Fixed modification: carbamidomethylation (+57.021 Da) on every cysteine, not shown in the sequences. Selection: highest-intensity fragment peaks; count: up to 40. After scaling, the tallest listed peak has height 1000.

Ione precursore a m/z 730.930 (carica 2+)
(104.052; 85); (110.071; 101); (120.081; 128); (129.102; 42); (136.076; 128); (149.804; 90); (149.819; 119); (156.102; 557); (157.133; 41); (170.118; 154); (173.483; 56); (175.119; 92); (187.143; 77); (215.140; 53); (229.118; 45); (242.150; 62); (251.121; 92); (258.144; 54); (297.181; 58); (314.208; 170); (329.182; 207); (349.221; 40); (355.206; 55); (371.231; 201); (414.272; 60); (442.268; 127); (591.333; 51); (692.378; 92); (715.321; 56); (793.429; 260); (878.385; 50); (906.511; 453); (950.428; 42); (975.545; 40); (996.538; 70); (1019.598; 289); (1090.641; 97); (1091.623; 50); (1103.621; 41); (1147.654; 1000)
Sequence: LK[+72.0211]GAILTTMLATR [highly likely, 90%]
Chemical formula: C64H117N17O19S
Intensity explained: 64%
Bond coverage: 8 of 12
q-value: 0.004
Observed mass: 1459.845 Da
Order taken from the database: L1-K2, M9-T12
Marked peaks:
y1	175.119
y5	591.333
y6	692.378
y7	793.429
y8	906.511
y9	1019.598
y10	1090.641
y11	1147.654
b2	314.208
b3	371.231
b4	442.268
b2-NH3	297.181
a4	414.272
internal-LT-CO	187.143
internal-LT	215.140
internal-GAI	242.150
internal-K[+72.0211]G	258.144
internal-K[+72.0211]GA	329.182
imm(M)	104.052

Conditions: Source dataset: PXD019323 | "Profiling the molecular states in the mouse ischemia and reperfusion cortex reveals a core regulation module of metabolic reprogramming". The sample analysed here came from Mus musculus. Peptides were produced with trypsin as the protease. Instrument: Q Exactive Plus, HCD.